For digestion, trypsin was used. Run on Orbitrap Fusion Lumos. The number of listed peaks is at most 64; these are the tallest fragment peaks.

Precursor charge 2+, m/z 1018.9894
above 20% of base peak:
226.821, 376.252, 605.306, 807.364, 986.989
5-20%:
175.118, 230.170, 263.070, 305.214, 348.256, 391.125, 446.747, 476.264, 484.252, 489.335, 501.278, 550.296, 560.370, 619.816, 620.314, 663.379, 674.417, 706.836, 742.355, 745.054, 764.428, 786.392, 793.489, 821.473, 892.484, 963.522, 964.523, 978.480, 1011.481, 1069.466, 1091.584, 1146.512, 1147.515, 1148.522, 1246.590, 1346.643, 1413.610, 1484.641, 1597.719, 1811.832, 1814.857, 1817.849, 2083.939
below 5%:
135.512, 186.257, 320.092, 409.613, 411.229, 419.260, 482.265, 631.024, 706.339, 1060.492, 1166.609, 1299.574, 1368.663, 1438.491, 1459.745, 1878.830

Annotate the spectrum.
175.118: y1 +R; 476.264: y4 +AMV; 605.306: y5 +E; 807.364: y7 +SD; 1069.466: y9 +FD; 376.252: b1 +(+304.21)-A; 489.335: b2 +L; 560.370: b3 +A; 674.417: b4 +N; 821.473: b5 +F; 1413.610: y12-CH4SO; 1484.641: y13-CH4SO; 1597.719: y14-CH4SO; 1166.609: b8-CH4SO; 1368.663: b10-CH4SO; 348.256: a1; 793.489: a5; 986.989: precursor-CH4SO²⁺; 305.214: tag ion

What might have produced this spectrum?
{"(+304.21)-ALANFM(+15.99)FDSDEAMVR": "99%"}
Apparently also in the isolation window: (+304.21)-NMITGAAQM(+15.99)DGAILVVSSADGPMPQTR [z=3] - 501.278: y4; 550.296: b2; 663.379: b3; 764.428: b4; 786.392: y7; 892.484: b6; 963.522: b7; 1091.584: b8; 1146.512: y11